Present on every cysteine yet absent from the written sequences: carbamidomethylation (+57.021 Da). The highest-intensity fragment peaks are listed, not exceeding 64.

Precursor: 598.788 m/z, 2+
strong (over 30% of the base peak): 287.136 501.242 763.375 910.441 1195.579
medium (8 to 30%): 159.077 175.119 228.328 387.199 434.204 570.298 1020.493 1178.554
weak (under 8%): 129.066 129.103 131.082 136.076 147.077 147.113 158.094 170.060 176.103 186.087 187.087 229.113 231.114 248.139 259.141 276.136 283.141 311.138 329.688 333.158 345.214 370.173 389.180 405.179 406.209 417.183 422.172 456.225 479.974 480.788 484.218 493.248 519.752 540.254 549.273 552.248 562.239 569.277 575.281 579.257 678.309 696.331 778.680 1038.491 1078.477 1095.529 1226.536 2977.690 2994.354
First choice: TGQFYVNPDR
P(correct): 99%
Molecular formula: C53H77N15O17; Monoisotopic mass: 1195.5622 Da; Intensity explained: 73%; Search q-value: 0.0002; Neutral mass: 1195.561 Da; Residues the ladder does not order: Y5-V6, P8-D9
Fragment matches: 131.082: a2, 136.076: Imm-Y, 158.094: y1-NH3, 159.077: b2, 175.119: y1, 186.087: internal-GQ, 248.139: internal-QF-CO, 259.141: a3, 276.136: internal-QF, 287.136: b3, 311.138: internal-FY, 333.158: internal-GQF, 370.173: y3-NH3, 387.199: y3, 406.209: a4, 434.204: b4, 484.218: y4-NH3, 501.242: y4, 519.752: y8^2, 579.257: b5-H2O, 696.331: b6, 763.375: y6, 910.441: y7, 1020.493: y8-H2O, 1038.491: y8, 1095.529: y9

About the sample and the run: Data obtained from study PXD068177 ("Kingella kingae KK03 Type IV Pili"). Species: Kingella kingae PYKK081. The sample: strain: KK03; genotype: wild type; material: purified type IV pili; medium: chocolate agar. Protein digestion was performed with trypsin. The measurements were made on Orbitrap Exploris 480.